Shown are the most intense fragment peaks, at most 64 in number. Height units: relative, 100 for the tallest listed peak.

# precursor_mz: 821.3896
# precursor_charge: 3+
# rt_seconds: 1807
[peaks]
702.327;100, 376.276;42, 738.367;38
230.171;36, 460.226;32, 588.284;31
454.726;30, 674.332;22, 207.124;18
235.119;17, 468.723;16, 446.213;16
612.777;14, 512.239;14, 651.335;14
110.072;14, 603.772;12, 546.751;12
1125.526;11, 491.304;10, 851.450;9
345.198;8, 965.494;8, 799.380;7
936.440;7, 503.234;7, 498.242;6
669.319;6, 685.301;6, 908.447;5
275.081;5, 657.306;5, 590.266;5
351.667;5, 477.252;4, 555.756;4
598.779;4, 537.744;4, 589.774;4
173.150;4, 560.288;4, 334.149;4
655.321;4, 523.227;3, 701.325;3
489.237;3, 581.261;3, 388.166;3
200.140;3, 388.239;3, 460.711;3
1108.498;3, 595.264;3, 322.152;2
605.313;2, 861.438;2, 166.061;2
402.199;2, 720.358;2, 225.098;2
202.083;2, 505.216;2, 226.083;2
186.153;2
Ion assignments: b4 (702.327) | y1 (376.276) | y4 (738.367) | intact tag (230.171) | b2 (460.226) | b3 (588.284) | a4 (674.332) | internal PH-CO (207.124) | internal PH (235.119) | b6++ (468.723) | b9++ (612.777) | b7++ (512.239) | y3 (651.335) | immonium H (110.072) | b9-H2O++ (603.772) | b8-H2O++ (546.751) | y7 (1125.526) | y2 (491.304) | y5 (851.450) | b1 (345.198) | y6 (965.494) | b5 (799.380) | b6 (936.440) | b7-H2O++ (503.234) | b10++ (669.319) | b4-NH3 (685.301) | a6 (908.447) | internal C[Carbamidomethyl]N (275.081) | b8++ (555.756) | a3 (560.288) | internal PHSSN (523.227) | internal NIC[Carbamidomethyl] (388.166) | y7-NH3 (1108.498) | internal PHS (322.152) | internal SSNI (402.199) | y4-H2O (720.358) | internal HS (225.098) | internal SN (202.083)
Match: [TMT6plex]-DDQNPHSSNIC[Carbamidomethyl]NISC[Carbamidomethyl]DK[TMT6plex]
Assignment confidence: confident
Modifications: a TMT 6/10/11-plex tag on the N-terminus, carbamidomethylation on C11, carbamidomethylation on C15 and a TMT 6/10/11-plex tag on K17 | Monoisotopic mass: 2461.1368 Da | Bond coverage: 16 of 16 | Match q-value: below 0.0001 | Protein: Alpha-lactalbumin (LALBA, P00711) | Taxon: Bos taurus | Precursor neutral mass: 2461.147 Da

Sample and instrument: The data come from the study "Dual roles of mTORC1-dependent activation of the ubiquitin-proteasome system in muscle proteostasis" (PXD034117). This one is from Mus musculus. Sample details: material: skeletal muscle. Enzymatic digestion was performed using trypsin. Source instrument: Q Exactive HF.